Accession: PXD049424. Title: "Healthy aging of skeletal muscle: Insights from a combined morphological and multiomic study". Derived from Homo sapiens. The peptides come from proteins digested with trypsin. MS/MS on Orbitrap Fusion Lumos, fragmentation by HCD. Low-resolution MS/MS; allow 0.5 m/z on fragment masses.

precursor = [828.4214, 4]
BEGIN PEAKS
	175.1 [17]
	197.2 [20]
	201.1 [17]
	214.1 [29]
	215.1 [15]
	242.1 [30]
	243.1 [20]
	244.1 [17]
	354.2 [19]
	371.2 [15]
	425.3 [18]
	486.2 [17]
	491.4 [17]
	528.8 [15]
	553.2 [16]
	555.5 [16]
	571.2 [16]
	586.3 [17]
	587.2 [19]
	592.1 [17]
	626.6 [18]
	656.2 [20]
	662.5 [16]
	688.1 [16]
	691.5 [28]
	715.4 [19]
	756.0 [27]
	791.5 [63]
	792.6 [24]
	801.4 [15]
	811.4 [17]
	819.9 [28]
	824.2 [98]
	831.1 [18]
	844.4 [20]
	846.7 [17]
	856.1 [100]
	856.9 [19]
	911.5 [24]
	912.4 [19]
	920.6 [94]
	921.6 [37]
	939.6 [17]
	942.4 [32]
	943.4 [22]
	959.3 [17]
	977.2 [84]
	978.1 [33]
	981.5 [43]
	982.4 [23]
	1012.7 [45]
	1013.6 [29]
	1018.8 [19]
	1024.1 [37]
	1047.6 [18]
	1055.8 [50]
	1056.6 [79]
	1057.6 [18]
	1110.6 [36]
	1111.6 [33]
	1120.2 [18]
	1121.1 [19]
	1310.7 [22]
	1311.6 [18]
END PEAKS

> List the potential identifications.
QLEAEKMELQSALEEAEASLEHEEGKILR
Estimated probability: 99%

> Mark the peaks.
- y15++, 856.1
- parent-H2O++++, 824.2
- y16++, 920.6
- y17++, 977.2
- y14++, 791.5
- y19++ or y28-H2O+++, 1055.8
- y18++, 1012.7
- y8+, 981.5
- y27+++, 1024.1
- y9+, 1110.6
- b8-NH3+, 942.4
- b2+, 242.1
- a2+, 214.1
- y12++, 691.5
- y13++, 756.0
- y16-H2O++, 911.5
- y8+ iso1, 982.4
- b8-NH3+ iso1, 943.4
- y11+, 1310.7
- y7+, 844.4
- b3-NH3+, 354.2
- y6+, 715.4
- y11+ iso1, 1311.6
- y20++, 1120.2
- b4-NH3+, 425.3
- y1+, 175.1
- b8+, 959.3
- y5+, 586.3
- y8++, 491.4
- b5+, 571.2
- b5-H2O+, 553.2
- b3+, 371.2